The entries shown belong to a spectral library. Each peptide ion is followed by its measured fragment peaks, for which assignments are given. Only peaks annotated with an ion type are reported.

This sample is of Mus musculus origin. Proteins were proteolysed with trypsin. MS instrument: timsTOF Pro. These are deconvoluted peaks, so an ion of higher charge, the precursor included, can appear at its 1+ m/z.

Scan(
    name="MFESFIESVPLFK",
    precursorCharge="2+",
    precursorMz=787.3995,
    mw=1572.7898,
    peak_list=[
    (251.1189, 2162, "a2"),
    (277.1157, 352, "int(FE)"),
    (279.1131, 1182, "b2"),
    (294.1781, 961, "y2"),
    (358.2099, 494, "int(PLF)"),
    (380.1583, 184, "a3"),
    (408.1550, 1672, "b3"),
    (467.1938, 267, "a4"),
    (477.1777, 1521, "b4-H2O"),
    (477.2316, 461, "int(ESFI)"),
    (495.1900, 1483, "b4"),
    (504.3146, 9999, "y4"),
    (603.3839, 972, "y5"),
    (614.2614, 1241, "a5"),
    (624.2435, 1023, "b5-H2O"),
    (642.2576, 803, "b5"),
    (690.4137, 2917, "y6"),
    (727.3439, 243, "a6"),
    (737.3270, 353, "b6-H2O"),
    (755.3441, 934, "b6"),
    (801.4460, 735, "y7-H2O"),
    (819.4579, 5981, "y7"),
    (932.5428, 5434, "y8"),
    (953.3996, 261, "b8-H2O"),
    (1052.4758, 152, "b9-H2O"),
    (1079.6108, 2322, "y9"),
    (1148.6356, 170, "y10-H2O"),
    (1166.6433, 2939, "y10"),
    (1277.6720, 263, "y11-H2O"),
    (1295.6862, 2186, "y11")
]
)
Estimated probability: 99%

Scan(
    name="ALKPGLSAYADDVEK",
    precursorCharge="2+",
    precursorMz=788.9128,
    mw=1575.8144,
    peak_list=[
    (258.1417, 223, "y2-H2O"),
    (276.1522, 205, "y2"),
    (589.2930, 480, "int(PGLSAY)"),
    (676.3072, 417, "y6"),
    (688.3414, 376, "y13-NH3(2+)"),
    (696.8621, 470, "y13(2+)"),
    (892.4001, 226, "y8-H2O"),
    (910.4121, 552, "y8"),
    (997.4404, 1333, "y9"),
    (1110.5247, 196, "y10"),
    (1149.5292, 223, "y11-H2O"),
    (1167.5345, 885, "y11"),
    (1202.6012, 272, "b12"),
    (1246.5803, 405, "y12-H2O"),
    (1264.6055, 8612, "y12"),
    (1301.6742, 383, "b13"),
    (1576.8201, 9999, "parent")
]
)
Estimated probability: 99%

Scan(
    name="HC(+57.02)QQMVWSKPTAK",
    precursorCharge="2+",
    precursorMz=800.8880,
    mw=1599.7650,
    peak_list=[
    (270.1420, 3775, "int(PTA)"),
    (416.2459, 7663, "y4"),
    (544.3445, 2690, "y5"),
    (554.2070, 2790, "b4"),
    (631.3792, 6645, "y6"),
    (643.8256, 2462, "y11-NH3(2+)"),
    (685.2485, 5094, "b5"),
    (792.3838, 5006, "parent-NH3(2+)"),
    (970.4127, 2495, "b7"),
    (1057.4385, 1477, "b8"),
    (1463.7007, 9999, "y12")
]
)
Estimated probability: 99%

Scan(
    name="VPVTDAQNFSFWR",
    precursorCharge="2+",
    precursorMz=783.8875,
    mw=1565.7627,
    peak_list=[
    (296.1950, 764, "b3"),
    (413.2025, 1293, "int(PVTD)"),
    (484.2291, 613, "y7-NH3(2+)"),
    (583.2972, 889, "b6"),
    (595.2949, 1365, "y4"),
    (725.3452, 1134, "y5-NH3"),
    (742.3602, 1245, "y5"),
    (825.4106, 998, "b8"),
    (856.4086, 3283, "y6"),
    (984.4691, 2300, "y7"),
    (1055.5074, 1787, "y8"),
    (1170.5292, 2385, "y9"),
    (1271.5720, 1665, "y10"),
    (1272.5803, 2231, "y10+i"),
    (1370.6450, 1335, "y11"),
    (1450.6685, 2566, "y12-NH3"),
    (1467.6971, 9999, "y12")
]
)
Estimated probability: 99%